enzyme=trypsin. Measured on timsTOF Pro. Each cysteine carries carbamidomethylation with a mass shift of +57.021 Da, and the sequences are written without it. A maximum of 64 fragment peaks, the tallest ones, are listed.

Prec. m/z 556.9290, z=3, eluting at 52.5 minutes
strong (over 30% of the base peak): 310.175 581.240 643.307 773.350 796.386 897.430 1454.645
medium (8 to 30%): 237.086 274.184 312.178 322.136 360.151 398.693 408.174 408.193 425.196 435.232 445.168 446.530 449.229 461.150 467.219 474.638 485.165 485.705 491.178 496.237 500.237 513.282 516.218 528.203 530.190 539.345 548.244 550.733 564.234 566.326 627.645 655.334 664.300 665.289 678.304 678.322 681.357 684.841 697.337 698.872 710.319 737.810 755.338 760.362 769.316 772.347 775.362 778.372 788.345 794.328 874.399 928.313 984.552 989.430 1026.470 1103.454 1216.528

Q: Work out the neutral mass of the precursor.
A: (m/z − 1.00728) × 3 = 1667.765 Da.

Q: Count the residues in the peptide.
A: 14 amino acid residues.

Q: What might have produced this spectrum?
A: {"TLTHLDDTEFADYK": 0.99}

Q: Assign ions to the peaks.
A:
- y(2), 310.175
- b(7) 2+, 398.693
- y(3)-NH3, 408.174
- y(3), 425.196
- b(4)-H2O, 435.232
- internal DDTE, 461.150
- y(8)-H2O 2+, 485.705
- y(4), 496.237
- b(5), 566.326
- y(5), 643.307
- b(6), 681.357
- y(6), 772.347
- y(13)-H2O 2+, 775.362
- b(7)-H2O, 778.372
- b(7), 796.386
- b(8), 897.430
- b(9), 1026.470
- y(9), 1103.454
- y(10), 1216.528
- y(12), 1454.645

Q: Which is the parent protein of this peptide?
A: Apolipoprotein A-I-2-like (A0A8C1PRZ5, Cyprinus carpio), residues 50 to 63; number of other genes with the same peptide: 4.

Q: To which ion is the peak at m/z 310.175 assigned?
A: At m/z 310.175: y(2), corresponding to the last 2 residues (YK), charge 1+.

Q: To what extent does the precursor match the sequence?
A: theoretical_mz=556.9299; error=-1.6 ppm.

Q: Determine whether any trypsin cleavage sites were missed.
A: No site was missed.